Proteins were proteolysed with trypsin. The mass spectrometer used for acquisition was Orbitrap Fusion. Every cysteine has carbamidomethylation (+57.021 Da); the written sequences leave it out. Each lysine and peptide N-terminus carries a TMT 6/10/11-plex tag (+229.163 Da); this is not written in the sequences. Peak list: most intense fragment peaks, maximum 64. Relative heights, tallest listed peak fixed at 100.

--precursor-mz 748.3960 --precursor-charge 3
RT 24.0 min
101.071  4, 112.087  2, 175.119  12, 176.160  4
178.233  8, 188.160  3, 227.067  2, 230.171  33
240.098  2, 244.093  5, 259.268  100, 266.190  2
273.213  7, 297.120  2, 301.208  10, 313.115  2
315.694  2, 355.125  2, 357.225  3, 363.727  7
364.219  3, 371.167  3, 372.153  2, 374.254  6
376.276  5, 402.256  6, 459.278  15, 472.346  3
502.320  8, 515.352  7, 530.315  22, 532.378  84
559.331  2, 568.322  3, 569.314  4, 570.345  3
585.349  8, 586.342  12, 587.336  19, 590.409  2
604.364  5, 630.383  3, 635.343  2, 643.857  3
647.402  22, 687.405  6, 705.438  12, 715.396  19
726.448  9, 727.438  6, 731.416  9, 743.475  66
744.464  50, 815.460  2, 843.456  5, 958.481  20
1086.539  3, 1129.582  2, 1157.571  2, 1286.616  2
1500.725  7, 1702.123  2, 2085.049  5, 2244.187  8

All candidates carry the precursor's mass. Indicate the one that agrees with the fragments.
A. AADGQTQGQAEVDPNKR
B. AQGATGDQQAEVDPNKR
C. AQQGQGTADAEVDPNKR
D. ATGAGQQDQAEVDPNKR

D, which is ATGAGQQDQAEVDPNKR.

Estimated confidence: 99%
Peak identities: 101.071 is immonium Q | 112.087 is immonium R-NH3 | 175.119 is y1 | 230.171 is whole tag | 244.093 is internal QD | 273.213 is a1 | 301.208 is b1 | 363.727 is y4-NH3++ | 372.153 is internal QQD | 402.256 is b2 | 459.278 is b3 | 502.320 is a4 | 515.352 is y2-NH3 | 530.315 is b4 | 532.378 is y2 | 587.336 is b5 | 687.405 is a6 | 715.396 is b6 | 726.448 is y4-NH3 | 743.475 is y4 | 815.460 is a7 | 843.456 is b7 | 958.481 is b8 | 1086.539 is b9 | 1129.582 is a10 | 1157.571 is b10 | 1286.616 is b11 | 1500.725 is b13